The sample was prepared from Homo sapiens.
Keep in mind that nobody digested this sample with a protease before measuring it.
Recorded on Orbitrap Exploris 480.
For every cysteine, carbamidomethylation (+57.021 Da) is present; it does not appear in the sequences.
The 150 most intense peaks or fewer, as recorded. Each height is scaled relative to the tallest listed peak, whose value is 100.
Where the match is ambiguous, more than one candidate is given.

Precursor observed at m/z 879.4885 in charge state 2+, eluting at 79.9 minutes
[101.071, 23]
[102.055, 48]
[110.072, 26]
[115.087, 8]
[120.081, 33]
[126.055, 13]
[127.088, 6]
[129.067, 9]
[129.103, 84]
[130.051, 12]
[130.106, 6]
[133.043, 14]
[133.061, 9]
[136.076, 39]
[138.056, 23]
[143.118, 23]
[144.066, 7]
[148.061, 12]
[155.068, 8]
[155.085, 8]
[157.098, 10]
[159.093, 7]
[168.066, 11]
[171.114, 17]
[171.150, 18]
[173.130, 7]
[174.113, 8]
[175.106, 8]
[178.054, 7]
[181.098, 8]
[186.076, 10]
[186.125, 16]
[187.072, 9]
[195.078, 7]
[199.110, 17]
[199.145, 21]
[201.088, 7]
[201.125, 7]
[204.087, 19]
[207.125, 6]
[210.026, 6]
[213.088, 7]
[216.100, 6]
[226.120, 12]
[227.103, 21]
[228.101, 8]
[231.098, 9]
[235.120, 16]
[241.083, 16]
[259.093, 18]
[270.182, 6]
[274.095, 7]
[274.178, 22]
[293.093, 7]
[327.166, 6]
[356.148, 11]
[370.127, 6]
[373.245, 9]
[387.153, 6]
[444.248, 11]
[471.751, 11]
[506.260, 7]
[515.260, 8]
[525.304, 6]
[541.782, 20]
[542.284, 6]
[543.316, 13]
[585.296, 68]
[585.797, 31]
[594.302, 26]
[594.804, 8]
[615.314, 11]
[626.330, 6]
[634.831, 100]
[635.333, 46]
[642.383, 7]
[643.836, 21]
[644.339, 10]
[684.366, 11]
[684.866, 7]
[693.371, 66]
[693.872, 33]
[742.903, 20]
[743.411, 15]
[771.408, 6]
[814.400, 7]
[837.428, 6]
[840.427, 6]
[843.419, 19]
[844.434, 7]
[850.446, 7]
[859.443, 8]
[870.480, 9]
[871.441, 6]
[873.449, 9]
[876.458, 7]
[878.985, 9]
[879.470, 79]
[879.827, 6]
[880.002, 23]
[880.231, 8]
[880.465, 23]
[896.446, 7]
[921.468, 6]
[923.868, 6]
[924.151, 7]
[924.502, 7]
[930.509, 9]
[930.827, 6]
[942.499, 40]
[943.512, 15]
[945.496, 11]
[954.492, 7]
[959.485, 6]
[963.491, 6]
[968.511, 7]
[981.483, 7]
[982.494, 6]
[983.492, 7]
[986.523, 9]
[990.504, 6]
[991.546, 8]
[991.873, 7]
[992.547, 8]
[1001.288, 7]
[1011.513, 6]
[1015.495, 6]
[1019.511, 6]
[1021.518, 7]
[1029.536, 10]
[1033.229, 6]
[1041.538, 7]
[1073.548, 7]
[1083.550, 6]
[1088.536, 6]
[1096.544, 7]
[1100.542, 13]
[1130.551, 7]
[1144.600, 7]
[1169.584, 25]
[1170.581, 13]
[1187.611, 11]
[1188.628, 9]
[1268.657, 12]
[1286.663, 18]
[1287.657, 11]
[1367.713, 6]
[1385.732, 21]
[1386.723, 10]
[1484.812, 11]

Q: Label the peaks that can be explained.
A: 101.071 = Imm-Q | 157.098 = y2-H2O+ | 175.106 = y2+ | 274.178 = y3+ | 373.245 = y4+ | 471.751 = b9++ | 506.260 = b10-H2O++ | 515.260 = b10++ | 541.782 = b11-H2O++ | 542.284 = b11-H2O++ iso1 | 585.296 = b12-H2O++ | 585.797 = b12-H2O++ iso1 | 594.302 = b12++ | 594.804 = b12++ iso1 | 615.314 = b6+ | 634.831 = b13-H2O++ | 635.333 = b13-H2O++ iso1 | 643.836 = b13++ | 644.339 = b13++ iso1 | 684.366 = b14-H2O++ | 684.866 = b14-H2O++ iso1 | 693.371 = b14++ | 693.872 = b14++ iso1 | 742.903 = b15++ | 743.411 = b15++ iso1 | 843.419 = b8+ | 870.480 = p-H2O++ | 942.499 = b9+ | 1011.513 = b10-H2O+ | 1029.536 = b10+ | 1083.550 = b11-NH3+ | 1169.584 = b12-H2O+ | 1170.581 = b12-H2O+ iso1 | 1187.611 = b12+ | 1268.657 = b13-H2O+ | 1286.663 = b13+ | 1287.657 = b13+ iso1 | 1367.713 = b14-H2O+ | 1385.732 = b14+ | 1484.812 = b15+

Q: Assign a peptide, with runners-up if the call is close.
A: DSGKQVDLVSASVVVVGV
Probability: 0.99
Other contenders: none

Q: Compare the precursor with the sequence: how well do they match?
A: theoretical_mz=879.4858; error=+3.1 ppm.

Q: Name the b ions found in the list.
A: b6, b8, b9, b10, b12, b13, b14 and b15.

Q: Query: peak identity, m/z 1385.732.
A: The signal at m/z 1385.732 is annotated b14+: the first 14 residues (DSGKQVDLVSASVV), charge 1+.

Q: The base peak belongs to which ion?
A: m/z 634.831 is identified as b13-H2O++, representing the first 13 residues (DSGKQVDLVSASV), charge 2+ after loss of water.